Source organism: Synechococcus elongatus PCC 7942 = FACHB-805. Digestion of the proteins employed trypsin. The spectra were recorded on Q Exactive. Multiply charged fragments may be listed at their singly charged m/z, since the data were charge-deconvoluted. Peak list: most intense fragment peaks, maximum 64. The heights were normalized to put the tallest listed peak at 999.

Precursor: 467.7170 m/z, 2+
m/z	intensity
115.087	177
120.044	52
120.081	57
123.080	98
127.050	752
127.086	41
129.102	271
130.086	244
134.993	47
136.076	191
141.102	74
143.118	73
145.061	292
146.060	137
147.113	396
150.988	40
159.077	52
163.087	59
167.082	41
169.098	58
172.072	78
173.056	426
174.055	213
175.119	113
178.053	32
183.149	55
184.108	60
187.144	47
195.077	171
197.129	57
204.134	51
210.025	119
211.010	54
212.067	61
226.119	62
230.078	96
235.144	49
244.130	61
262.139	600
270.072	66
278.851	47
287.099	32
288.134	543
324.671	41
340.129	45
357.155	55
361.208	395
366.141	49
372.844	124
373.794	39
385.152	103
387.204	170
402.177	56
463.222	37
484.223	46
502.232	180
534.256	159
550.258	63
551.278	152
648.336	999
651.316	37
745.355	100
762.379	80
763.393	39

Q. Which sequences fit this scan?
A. GDNPW[+3.9949]VDK, 90%

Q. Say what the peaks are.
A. y1 at 147.113, y2 at 262.139, y3 at 361.208, y4 at 551.278, y5 at 648.336, y5++ at 324.671, y6 at 762.379, b2 at 173.056, b3 at 287.099, y1-H2O at 129.102, y1-NH3 at 130.086, y2-H2O at 244.130, y4-NH3 at 534.256, y6-NH3 at 745.355, b3-NH3 at 270.072, b4-H2O at 366.141, a2 at 145.061, int. DN at 230.078, int. PW[+3.9949] at 288.134, int. PW[+3.9949]V at 387.204, int. NPW[+3.9949] at 402.177, int. PW[+3.9949]VD at 502.232